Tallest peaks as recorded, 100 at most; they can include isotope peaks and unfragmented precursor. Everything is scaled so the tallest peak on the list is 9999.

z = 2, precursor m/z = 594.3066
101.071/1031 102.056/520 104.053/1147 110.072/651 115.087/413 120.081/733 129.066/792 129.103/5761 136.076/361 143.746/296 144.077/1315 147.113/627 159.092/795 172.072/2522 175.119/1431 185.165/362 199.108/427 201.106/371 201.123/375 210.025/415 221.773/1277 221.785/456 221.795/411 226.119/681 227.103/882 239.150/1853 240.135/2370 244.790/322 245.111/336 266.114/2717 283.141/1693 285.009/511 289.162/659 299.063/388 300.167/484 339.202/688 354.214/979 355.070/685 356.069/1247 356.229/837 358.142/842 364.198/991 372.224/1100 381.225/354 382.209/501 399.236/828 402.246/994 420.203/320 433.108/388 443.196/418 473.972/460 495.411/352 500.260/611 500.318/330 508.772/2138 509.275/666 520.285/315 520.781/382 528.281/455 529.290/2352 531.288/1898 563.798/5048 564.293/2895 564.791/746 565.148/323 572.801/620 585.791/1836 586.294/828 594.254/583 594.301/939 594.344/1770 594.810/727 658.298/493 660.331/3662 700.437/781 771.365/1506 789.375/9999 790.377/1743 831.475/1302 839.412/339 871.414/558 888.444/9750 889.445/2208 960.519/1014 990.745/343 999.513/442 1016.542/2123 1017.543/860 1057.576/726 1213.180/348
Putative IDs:
1. [+43.0058]-QKVEEELNR - 90%
PTMs: carbamylation on the N-terminus | Error: +3.7 ppm | Intensity explained: 49% | Bond coverage: 8 of 8 | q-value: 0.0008 | Species: Homo sapiens | Observed mass: 1186.599 Da
Labelled peaks: 101.071 Imm-Q, 102.056 Imm-E, 144.077 a1, 172.072 b1, 175.119 y1, 283.141 b2-NH3, 289.162 y2, 300.167 b2, 381.225 b3-H2O, 382.209 b3-NH3, 399.236 b3, 402.246 y3, 500.260 y8-NH3 2+, 508.772 y8 2+, 509.275 y8 2+ iso1, 528.281 b4, 531.288 y4, 585.791 parent-NH3 2+, 586.294 parent-NH3 2+ iso1, 594.301 parent 2+, 660.331 y5, 771.365 y6-H2O, 789.375 y6, 790.377 y6 iso1, 871.414 y7-NH3, 888.444 y7, 889.445 y7 iso1, 999.513 y8-NH3, 1016.542 y8, 1017.543 y8 iso1

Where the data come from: The sample analysed here came from Homo sapiens. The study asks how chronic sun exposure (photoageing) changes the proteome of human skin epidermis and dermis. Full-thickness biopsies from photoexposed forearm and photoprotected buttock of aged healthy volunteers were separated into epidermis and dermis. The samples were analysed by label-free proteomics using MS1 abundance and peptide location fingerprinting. Conditions of this sample: material: skin epidermis. Protease for the digest: trypsin. Acquired on Q Exactive with HCD.